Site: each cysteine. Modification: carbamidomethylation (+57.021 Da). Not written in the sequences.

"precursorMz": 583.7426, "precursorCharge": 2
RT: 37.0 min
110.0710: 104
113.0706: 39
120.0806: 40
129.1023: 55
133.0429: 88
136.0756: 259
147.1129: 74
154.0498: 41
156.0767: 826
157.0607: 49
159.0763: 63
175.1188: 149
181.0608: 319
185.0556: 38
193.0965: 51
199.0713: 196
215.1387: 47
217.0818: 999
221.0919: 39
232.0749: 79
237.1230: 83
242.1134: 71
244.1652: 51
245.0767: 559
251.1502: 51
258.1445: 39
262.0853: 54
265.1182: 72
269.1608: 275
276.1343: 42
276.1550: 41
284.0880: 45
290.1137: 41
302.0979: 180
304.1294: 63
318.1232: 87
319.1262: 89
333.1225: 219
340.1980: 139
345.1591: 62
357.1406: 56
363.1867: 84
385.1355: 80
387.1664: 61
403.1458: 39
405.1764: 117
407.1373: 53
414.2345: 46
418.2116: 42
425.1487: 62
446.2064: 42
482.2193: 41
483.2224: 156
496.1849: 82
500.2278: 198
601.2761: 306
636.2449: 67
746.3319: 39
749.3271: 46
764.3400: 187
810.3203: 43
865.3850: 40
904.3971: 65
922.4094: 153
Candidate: DEGTYTCALH [99%]
Modified residues: only the fixed ones
Molecular formula: C48H71N13O19S
Theoretical neutral mass: 1165.4710 Da
Precursor mass error: -0.3 ppm
Bond coverage: 8 of 9
Source protein: Thy-1 membrane glycoprotein (THY1, P04216)
Residues the ladder does not order: D1-E2
Identified fragments:
110.0710: 104 (imm. H)
113.0706: 39 (none)
120.0806: 40 (none)
129.1023: 55 (none)
133.0429: 88 (imm. C(cam))
136.0756: 259 (imm. Y)
147.1129: 74 (none)
154.0498: 41 (none)
156.0767: 826 (y1)
157.0607: 49 (none)
159.0763: 63 (internal GT)
175.1188: 149 (none)
181.0608: 319 (none)
185.0556: 38 (none)
193.0965: 51 (none)
199.0713: 196 (none)
215.1387: 47 (none)
217.0818: 999 (a2)
221.0919: 39 (none)
232.0749: 79 (internal CA)
237.1230: 83 (internal TY-CO)
242.1134: 71 (none)
244.1652: 51 (none)
245.0767: 559 (b2)
251.1502: 51 (y2-H2O)
258.1445: 39 (none)
262.0853: 54 (internal TC)
265.1182: 72 (internal TY)
269.1608: 275 (y2)
276.1343: 42 (none)
276.1550: 41 (none)
284.0880: 45 (b3-H2O)
290.1137: 41 (none)
302.0979: 180 (b3)
304.1294: 63 (none)
318.1232: 87 (none)
319.1262: 89 (none)
333.1225: 219 (internal TCA)
340.1980: 139 (y3)
345.1591: 62 (internal CAL)
357.1406: 56 (none)
363.1867: 84 (none)
385.1355: 80 (b4-H2O)
387.1664: 61 (none)
403.1458: 39 (b4)
405.1764: 117 (none)
407.1373: 53 (internal YTC-H2O)
414.2345: 46 (none)
418.2116: 42 (none)
425.1487: 62 (internal YTC)
446.2064: 42 (internal TCAL)
482.2193: 41 (y4-H2O)
483.2224: 156 (none)
496.1849: 82 (internal YTCA)
500.2278: 198 (y4)
601.2761: 306 (y5)
636.2449: 67 (none)
746.3319: 39 (y6-H2O)
749.3271: 46 (none)
764.3400: 187 (y6)
810.3203: 43 (none)
865.3850: 40 (y7)
904.3971: 65 (y8-H2O)
922.4094: 153 (y8)

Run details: Origin (species): Homo sapiens. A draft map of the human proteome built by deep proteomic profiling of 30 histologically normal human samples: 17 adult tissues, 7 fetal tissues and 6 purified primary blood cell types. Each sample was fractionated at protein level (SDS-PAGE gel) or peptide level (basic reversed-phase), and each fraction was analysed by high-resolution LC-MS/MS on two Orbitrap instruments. The sample: clinical group: histologically normal; time: adult; material: frontal cortex; extract: basic reversed-phase peptide fractionation; method: basic reversed-phase fractionation, LTQ Orbitrap Elite; fraction: 16. Fragmented using HCD.